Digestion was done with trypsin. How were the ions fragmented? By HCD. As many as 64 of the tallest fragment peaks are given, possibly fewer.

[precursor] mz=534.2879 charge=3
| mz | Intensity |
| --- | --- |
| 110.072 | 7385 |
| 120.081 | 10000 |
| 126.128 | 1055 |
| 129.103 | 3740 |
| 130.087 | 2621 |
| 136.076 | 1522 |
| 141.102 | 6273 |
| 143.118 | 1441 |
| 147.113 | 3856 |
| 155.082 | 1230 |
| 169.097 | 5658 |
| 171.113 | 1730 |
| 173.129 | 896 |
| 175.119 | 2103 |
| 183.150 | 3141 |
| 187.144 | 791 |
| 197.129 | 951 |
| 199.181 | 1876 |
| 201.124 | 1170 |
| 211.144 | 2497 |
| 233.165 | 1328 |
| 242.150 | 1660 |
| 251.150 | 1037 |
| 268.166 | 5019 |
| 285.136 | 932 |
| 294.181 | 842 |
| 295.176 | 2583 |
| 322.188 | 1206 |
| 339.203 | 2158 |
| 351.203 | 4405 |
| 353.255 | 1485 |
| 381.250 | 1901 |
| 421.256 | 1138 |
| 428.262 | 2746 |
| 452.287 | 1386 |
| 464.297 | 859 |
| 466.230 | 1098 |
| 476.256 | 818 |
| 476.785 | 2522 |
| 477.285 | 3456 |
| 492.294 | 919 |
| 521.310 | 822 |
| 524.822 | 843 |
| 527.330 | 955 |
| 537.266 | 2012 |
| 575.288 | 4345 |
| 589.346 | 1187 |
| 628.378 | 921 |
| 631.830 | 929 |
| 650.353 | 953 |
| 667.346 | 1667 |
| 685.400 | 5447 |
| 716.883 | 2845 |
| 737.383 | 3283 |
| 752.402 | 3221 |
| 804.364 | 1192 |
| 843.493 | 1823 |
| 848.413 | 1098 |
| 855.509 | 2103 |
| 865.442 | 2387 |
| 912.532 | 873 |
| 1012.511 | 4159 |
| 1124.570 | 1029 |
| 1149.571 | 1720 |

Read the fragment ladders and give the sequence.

For the precursor at m/z 534.2879 in charge state 3+, the neutral mass is 1599.842 Da.

Starting from water plus a proton (19.018), the y series reads from the C-terminus:
y1 147.113: +128.095 = K
y2 294.181: +147.068 = F
y3 351.203: +57.022 = G
y4 466.230: +115.027 = D
y5 537.266: +71.036 = A
y6 650.353: +113.087 = L/I
y7 737.383: +87.030 = S
y8 865.442: +128.059 = Q
y9 1012.511: +147.069 = F
y10 1149.571: +137.060 = H
From the final y ion to the full peptide (MH+): 451.28 = unidentified residues

b ions in order from the N-terminus, measured from a proton (1.007):
b2 169.097: +168.090 = a mass that would fit A + P
b3 268.166: +99.069 = V
b4 339.203: +71.037 = A
b5 452.287: +113.084 = L/I
b6 589.346: +137.059 = H

These steps get as far as <168.090>VALHFQSLADGFK, leaving the gaps open. Leu and Ile weigh the same, so both are written L.

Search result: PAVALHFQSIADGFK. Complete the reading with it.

PA accounts for the 168.090 gap (calc. 168.090).
Its calculated mass is 1599.841 Da, and the precursor gives 1599.842.

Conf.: near certain
Assigned peaks: 110.072 [Imm-H], 120.081 [Imm-F], 129.103 [y1-H2O+], 130.087 [y1-NH3+], 141.102 [a2+], 143.118 [internal AV-CO], 147.113 [y1+], 169.097 [b2+], 171.113 [internal AV], 173.129 [internal SI-CO], 201.124 [internal SI], 242.150 [internal AVA], 251.150 [internal LH], 268.166 [b3+], 285.136 [internal HF], 294.181 [y2+], 295.176 [b6++], 322.188 [internal ALH], 339.203 [b4+], 351.203 [y3+], 421.256 [internal VALH], 452.287 [b5+], 466.230 [y4+], 476.256 [b9++], 537.266 [y5+], 575.288 [y10++], 589.346 [b6+], 631.830 [y11++], 650.353 [y6+], 667.346 [y12++], 716.883 [y13++], 737.383 [y7+], 752.402 [y14++], 848.413 [y8-NH3+], 865.442 [y8+], 1012.511 [y9+], 1149.571 [y10+]